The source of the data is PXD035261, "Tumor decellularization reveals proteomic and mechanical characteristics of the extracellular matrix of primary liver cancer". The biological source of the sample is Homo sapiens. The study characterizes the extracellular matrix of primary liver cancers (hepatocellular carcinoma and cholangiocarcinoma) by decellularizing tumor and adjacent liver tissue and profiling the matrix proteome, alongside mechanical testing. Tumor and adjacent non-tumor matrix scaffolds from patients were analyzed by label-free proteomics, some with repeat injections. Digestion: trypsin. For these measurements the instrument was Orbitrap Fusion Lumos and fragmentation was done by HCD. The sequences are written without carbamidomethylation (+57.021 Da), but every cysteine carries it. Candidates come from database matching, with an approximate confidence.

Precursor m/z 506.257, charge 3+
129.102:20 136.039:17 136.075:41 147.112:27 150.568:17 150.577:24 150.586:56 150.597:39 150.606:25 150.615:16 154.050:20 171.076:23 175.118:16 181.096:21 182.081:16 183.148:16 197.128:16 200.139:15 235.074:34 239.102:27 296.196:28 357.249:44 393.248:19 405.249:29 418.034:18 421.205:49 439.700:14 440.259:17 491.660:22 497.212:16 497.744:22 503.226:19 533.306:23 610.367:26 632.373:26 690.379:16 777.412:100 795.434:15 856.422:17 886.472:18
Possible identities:
  M[Oxidation]QNIQFEAVVGHK 0.90
PTMs: oxidation on M1
Theoretical neutral mass: 1515.7504 Da
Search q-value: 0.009
Protein: 17-beta-hydroxysteroid dehydrogenase 13 (HSD17B13, Q7Z5P4)
Protein positions: 284-296
Taxon: Homo sapiens
Annotation:
ion	m/z
y1-H2O	129.10
y1	147.11
y4	440.26
b4	503.23
y6	610.37
y8	886.47